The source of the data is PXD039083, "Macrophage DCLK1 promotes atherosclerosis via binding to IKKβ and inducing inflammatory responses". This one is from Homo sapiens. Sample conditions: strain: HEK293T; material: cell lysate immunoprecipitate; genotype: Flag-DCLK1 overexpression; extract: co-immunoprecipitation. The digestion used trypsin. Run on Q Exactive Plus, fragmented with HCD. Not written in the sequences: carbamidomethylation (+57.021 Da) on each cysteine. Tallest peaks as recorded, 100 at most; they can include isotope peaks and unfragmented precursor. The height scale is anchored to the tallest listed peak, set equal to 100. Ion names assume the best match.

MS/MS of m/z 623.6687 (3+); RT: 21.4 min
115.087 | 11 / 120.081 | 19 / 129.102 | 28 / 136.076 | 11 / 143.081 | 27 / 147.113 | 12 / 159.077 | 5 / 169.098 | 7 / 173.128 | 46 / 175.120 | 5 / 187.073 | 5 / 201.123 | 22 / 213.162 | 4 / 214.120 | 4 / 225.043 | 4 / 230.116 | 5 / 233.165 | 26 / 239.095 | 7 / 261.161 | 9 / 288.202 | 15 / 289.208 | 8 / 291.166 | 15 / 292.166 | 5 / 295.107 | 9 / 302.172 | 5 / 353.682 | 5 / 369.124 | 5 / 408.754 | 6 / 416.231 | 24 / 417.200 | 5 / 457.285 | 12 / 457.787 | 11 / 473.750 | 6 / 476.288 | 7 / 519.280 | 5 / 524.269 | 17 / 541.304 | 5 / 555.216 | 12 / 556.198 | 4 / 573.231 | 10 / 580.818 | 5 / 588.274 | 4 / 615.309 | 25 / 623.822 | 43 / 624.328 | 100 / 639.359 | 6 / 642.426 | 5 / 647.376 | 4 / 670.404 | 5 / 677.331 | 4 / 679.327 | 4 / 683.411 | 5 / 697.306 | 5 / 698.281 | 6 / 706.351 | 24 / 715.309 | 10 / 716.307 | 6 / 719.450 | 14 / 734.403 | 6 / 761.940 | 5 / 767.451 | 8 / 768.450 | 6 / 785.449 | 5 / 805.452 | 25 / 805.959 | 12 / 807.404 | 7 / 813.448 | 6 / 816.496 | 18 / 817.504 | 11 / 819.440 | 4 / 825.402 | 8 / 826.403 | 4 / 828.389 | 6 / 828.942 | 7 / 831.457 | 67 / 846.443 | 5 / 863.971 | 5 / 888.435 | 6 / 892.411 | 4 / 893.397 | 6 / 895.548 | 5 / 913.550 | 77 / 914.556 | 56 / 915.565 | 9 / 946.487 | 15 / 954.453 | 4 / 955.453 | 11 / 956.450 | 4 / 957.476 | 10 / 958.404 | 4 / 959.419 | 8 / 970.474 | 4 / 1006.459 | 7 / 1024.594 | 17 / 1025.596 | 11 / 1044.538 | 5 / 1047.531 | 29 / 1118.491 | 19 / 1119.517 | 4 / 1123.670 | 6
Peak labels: 147.113 (y1 +K) | 719.450 (y6) | 816.496 (y7 +P) | 408.754 (y7^2+) | 913.550 (y8 +P) | 457.285 (y8^2+) | 863.971 (y16^2+) | 143.081 (b2 +AA) | 214.120 (b3 +A) | 715.309 (b8) | 828.389 (b9 +I) | 129.102 (y1-H2O) | 1024.594 (y9-NH3) | 819.440 (y15-H2O^2+) | 697.306 (b8-H2O) | 698.281 (b8-NH3) | 115.087 (a2) | 230.116 (internal AAS) | 292.166 (internal PPP) | 476.288 (internal LAYK) | 136.076 (imm(Y)) | 457.787 (y8^2+ 13C) | 716.307 (b8 13C) | 817.504 (y7 13C) | 914.556 (y8 13C) | 915.565 (y8 13C2) | 1025.596 (y9-NH3 13C)
Candidate: AAASGNENIQPPPLAYKK (0.90)
Formula: C83H133N23O26 | Calculated mass: 1867.9792 Da | Mass error: +2.7 ppm | Order taken from the database: S4-N8, P13-K17